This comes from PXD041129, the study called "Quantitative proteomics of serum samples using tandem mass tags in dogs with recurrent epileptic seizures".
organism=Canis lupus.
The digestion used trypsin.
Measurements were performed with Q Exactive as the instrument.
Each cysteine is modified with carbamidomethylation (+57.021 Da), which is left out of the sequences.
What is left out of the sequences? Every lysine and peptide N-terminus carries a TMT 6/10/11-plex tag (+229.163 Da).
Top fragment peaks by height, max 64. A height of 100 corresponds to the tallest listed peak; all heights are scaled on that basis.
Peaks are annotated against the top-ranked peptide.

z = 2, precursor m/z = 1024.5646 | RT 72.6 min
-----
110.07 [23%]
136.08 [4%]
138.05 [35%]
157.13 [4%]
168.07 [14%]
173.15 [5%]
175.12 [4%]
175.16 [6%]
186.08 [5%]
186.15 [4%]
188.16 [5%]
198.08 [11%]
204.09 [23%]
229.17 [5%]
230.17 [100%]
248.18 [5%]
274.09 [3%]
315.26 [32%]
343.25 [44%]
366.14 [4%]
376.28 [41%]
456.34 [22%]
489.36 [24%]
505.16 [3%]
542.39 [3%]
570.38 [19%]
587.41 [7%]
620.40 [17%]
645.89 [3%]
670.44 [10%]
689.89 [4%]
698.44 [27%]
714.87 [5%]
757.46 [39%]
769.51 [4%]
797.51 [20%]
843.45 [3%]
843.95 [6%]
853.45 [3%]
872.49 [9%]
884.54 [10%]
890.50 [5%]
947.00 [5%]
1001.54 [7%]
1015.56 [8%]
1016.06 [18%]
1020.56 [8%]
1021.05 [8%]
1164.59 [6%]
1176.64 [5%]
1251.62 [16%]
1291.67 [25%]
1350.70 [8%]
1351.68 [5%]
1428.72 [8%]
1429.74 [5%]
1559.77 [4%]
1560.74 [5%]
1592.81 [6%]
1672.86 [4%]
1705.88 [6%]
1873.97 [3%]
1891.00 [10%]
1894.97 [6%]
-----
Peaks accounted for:
ion	m/z
y1 +K	376.28
y2 +L	489.36
y3 +M	620.40
y4 +H	757.46
y5 +D	872.49
y6 +E	1001.54
y7 +Y	1164.59
y8 +S	1251.62
y9 +V	1350.70
y11 +NQ	1592.81
y12 +L	1705.88
y12 2+	853.45
b1 +I	343.25
b2 +L	456.34
b3 +N	570.38
b4 +Q	698.44
b5 +V	797.51
b6 +S	884.54
b8 +YE	1176.64
b9 +D	1291.67
b10 +H	1428.72
b10 2+	714.87
b11 +M	1559.77
b12 +L	1672.86
a1	315.26
a3	542.39
a4	670.44
a5	769.51
precursor-H2O 2+	1015.56
precursor-NH3 2+	1016.06
imm H	110.07
imm Y	136.08
cleaved tag	230.17
Proposed peptide: ILNQVSYEDHMLK
Confidence in the match: 99%
Chemical formula: C86[13C]8H152N20[15N]2O26S | Mass error: -1.5 ppm | Backbone bonds with an ion: 12 of 12 | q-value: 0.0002 | Protein match: Complement factor B (CFB, A0A8C0RS56) | Location: 368-380